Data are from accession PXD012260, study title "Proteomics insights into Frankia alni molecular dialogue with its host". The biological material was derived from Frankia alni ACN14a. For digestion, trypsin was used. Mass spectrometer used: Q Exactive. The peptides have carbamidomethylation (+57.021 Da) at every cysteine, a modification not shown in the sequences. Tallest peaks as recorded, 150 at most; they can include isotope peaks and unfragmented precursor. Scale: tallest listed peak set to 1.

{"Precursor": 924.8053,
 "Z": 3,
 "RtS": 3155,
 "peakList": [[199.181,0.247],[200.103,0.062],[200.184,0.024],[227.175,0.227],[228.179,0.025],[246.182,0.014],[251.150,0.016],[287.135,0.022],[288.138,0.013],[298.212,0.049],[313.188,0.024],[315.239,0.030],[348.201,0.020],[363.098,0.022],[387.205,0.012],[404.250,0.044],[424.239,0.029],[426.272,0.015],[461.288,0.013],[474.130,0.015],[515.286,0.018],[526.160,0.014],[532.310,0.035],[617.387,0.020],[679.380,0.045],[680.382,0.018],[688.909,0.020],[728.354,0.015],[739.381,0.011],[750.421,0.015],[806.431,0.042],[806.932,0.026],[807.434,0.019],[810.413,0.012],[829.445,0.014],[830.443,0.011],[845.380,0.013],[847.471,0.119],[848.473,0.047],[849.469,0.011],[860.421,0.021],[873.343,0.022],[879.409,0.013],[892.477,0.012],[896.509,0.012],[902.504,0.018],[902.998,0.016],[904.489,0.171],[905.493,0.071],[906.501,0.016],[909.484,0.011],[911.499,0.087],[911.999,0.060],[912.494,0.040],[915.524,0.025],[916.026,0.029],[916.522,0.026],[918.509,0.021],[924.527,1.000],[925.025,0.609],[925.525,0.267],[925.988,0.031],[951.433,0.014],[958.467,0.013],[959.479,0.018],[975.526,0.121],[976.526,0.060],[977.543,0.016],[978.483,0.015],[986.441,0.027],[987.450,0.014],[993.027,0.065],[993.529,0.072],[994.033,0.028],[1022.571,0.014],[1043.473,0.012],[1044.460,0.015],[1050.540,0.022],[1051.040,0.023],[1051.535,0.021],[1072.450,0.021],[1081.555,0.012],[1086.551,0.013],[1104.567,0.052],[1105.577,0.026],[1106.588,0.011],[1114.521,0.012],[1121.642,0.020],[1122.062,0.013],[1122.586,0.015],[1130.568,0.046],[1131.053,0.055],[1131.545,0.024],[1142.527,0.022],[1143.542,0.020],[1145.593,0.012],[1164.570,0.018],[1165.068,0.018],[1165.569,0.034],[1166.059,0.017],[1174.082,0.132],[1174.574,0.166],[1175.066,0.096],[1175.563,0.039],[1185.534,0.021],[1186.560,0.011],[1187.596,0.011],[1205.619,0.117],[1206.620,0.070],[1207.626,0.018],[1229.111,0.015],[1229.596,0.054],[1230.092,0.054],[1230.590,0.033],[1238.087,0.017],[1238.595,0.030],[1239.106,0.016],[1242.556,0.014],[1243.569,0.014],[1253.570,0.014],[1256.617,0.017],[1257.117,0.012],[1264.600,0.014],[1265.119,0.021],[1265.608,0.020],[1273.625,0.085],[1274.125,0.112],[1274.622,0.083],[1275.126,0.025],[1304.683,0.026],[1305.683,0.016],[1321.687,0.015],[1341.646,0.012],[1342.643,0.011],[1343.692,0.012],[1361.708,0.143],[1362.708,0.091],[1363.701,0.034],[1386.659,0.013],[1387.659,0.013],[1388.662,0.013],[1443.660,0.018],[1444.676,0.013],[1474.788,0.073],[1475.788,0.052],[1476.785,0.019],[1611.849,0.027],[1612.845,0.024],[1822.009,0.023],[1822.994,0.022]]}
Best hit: LLAQSCDYPLHLGVTEAGPAFQGTVK, probability 0.99
Formula: C124H194N32O38S
Precursor mass error: -0.4 ppm
Backbone bonds with an ion: 21 of 25
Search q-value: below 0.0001
Protein: 4-hydroxy-3-methylbut-2-en-1-yl diphosphate synthase (flavodoxin) (ispG, Q0RDR2)
Species: Frankia alni
Order taken from the database: P9-L10, G23-T24, V25-K26
Fragment annotation:
199.18  a2
200.10  int AQ
200.18  a2 isotope
227.18  b2
228.18  b2 isotope
246.18  y2
251.15  int LH
287.14  int AQS
298.21  b3
313.19  int LAQ
348.20  int PLH
363.10  int SCD
404.25  y4
424.24  y8++
426.27  b4
461.29  int PLHL
515.29  y5-NH3
526.16  int SCDY
532.31  y5
679.38  y6
680.38  y6 isotope
750.42  y7
806.43  y16++
806.93  y16++ isotope
807.43  y16++ 2nd isotope
847.47  y8
848.47  y8 isotope
902.50  y18-H2O++
903.00  y18-H2O++ isotope
904.49  y9
905.49  y9 isotope
906.50  y9 2nd isotope
911.50  y18++
912.00  y18++ isotope
912.49  y18++ 2nd isotope
951.43  b8
975.53  y10
976.53  y10 isotope
993.03  y19++
993.53  y19++ isotope
994.03  y19++ 2nd isotope
1050.54  y20++
1051.04  y20++ isotope
1051.54  y20++ 2nd isotope
1086.55  y11-H2O
1104.57  y11
1105.58  y11 isotope
1106.59  y11 2nd isotope
1130.57  y21++
1165.57  y22-NH3++
1174.08  y22++
1174.57  y22++ isotope
1175.07  y22++ 2nd isotope
1175.56  y22++ 3rd isotope
1187.60  y12-H2O
1205.62  y12
1206.62  y12 isotope
1207.63  y12 2nd isotope
1229.11  y23-H2O++
1229.60  y23-NH3++
1230.09  y23-NH3++ isotope
1230.59  y23-NH3++ 2nd isotope
1265.12  y24-NH3++
1273.63  y24++
1274.13  y24++ isotope
1274.62  y24++ 2nd isotope
1275.13  y24++ 3rd isotope
1304.68  y13
1305.68  y13 isotope
1343.69  y14-H2O
1361.71  y14
1362.71  y14 isotope
1363.70  y14 2nd isotope
1474.79  y15
1475.79  y15 isotope
1476.79  y15 2nd isotope
1611.85  y16
1612.85  y16 isotope
1822.01  y18